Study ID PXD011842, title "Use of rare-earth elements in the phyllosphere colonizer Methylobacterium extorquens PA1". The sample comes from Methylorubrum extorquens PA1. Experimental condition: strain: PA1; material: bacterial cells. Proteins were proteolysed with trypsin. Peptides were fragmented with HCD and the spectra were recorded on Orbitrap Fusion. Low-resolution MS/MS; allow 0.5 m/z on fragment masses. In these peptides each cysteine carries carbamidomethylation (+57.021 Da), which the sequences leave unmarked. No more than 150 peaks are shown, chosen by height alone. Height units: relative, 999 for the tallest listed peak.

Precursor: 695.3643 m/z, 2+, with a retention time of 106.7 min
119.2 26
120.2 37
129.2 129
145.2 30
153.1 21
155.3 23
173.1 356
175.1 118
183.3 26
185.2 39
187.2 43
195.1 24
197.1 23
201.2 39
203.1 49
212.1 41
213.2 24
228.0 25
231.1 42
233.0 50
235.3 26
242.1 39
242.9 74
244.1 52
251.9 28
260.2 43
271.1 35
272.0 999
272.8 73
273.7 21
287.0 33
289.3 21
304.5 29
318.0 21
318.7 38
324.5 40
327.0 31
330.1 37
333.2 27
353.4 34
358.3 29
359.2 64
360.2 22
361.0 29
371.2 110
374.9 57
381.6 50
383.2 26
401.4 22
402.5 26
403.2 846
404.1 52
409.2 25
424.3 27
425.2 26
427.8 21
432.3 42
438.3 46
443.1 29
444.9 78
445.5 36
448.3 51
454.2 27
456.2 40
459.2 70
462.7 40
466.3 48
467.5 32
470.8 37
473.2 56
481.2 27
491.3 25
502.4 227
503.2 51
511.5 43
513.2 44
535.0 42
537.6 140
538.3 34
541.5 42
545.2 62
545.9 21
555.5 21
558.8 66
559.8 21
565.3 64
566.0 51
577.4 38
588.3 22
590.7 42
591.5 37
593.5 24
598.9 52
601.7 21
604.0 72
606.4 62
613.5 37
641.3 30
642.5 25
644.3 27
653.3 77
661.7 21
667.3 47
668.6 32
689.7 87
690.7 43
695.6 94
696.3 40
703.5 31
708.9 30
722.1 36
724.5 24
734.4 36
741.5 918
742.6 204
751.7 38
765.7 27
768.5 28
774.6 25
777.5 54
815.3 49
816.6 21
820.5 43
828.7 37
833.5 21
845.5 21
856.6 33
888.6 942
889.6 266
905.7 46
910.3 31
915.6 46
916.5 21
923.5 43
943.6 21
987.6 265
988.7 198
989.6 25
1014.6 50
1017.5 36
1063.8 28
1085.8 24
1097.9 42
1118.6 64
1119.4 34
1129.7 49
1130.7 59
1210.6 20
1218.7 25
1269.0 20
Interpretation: (carb)-EVMVFPVADALR
Posterior probability: 90%
Runners-up: -
Mods: carbamylation on the N-terminus | Formula: C62H100N16O18S | Theoretical neutral mass: 1388.7122 Da | Error: +1.3 ppm | Precursor neutral mass: 1388.714 Da | Stretches of unproven order: P6-V7, A8-D9, A10-L11
Peak labels: b2 at 272.0; y8 at 888.6; y7 at 741.5; b3 at 403.2; b1 at 173.1; y8 M+1 at 889.6; y9 at 987.6; b4 at 502.4; y7 M+1 at 742.6; y9 M+1 at 988.7; y1 at 175.1; y7²⁺ at 371.2; y3 at 359.2; y10 at 1118.6; b3 M+1 at 404.1; immonium F at 120.2; y3 M+1 at 360.2; b7 at 845.5